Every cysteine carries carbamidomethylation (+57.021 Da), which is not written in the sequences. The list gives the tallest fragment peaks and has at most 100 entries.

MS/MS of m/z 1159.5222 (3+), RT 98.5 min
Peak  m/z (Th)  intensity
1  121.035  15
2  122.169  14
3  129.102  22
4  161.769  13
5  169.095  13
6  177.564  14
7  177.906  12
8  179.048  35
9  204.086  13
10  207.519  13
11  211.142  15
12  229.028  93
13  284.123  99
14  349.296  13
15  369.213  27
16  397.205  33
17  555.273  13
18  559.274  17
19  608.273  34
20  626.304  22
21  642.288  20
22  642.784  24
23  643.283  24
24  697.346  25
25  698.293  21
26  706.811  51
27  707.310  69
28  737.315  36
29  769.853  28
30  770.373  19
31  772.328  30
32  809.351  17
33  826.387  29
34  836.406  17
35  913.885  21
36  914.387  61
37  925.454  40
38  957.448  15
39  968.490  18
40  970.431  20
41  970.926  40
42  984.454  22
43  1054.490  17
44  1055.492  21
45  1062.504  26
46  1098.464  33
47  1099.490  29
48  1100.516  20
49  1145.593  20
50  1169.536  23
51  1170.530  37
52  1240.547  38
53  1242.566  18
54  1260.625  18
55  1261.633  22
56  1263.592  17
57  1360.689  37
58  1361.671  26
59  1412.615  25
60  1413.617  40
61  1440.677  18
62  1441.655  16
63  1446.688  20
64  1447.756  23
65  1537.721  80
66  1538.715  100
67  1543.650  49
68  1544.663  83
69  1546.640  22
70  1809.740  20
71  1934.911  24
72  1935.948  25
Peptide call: KSHCIAEVENDEMPADLPSLAADFVESKDVC (near certain)
Calculated mass: 3475.5582 Da
Cleavages seen: 17 of 30
Protein: Albumin (ALB, P02768)
Protein positions: 310-340
Stretches of unproven order: K1-I5, N10-D11, P14-D16, S19-L20, D23-V25, S27-V30
Explained peaks: 179.048 -> y1; 284.123 -> PAD internal; 369.213 -> PSLA internal; 397.205 -> PADL internal; 555.273 -> PSLAAD internal; 608.273 -> y5; 626.304 -> b5; 642.288 -> b11^2; 642.784 -> b11^2 13C; 643.283 -> b11^2 13C2; 697.346 -> b6; 698.293 -> b12-NH3^2; 706.811 -> b12^2; 707.310 -> b12^2 13C; 737.315 -> y6; 772.328 -> b13^2; 809.351 -> b7-NH3; 826.387 -> b7; 913.885 -> b16^2; 925.454 -> b8; 970.431 -> b17^2; 970.926 -> b17^2 13C; 1054.490 -> b9; 1055.492 -> b9 13C; 1098.464 -> y9; 1169.536 -> y10; 1240.547 -> y11; 1412.615 -> b12; 1413.617 -> b12 13C; 1440.677 -> y13; 1537.721 -> y14; 1538.715 -> y14 13C; 1543.650 -> b13; 1544.663 -> b13 13C; 1809.740 -> b16-NH3

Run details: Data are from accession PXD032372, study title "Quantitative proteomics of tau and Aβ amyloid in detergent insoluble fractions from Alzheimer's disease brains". Sample source (organism): Homo sapiens. Proteins were subjected to digestion with Lys-N. Fragmentation by HCD; spectra measured on Orbitrap Eclipse.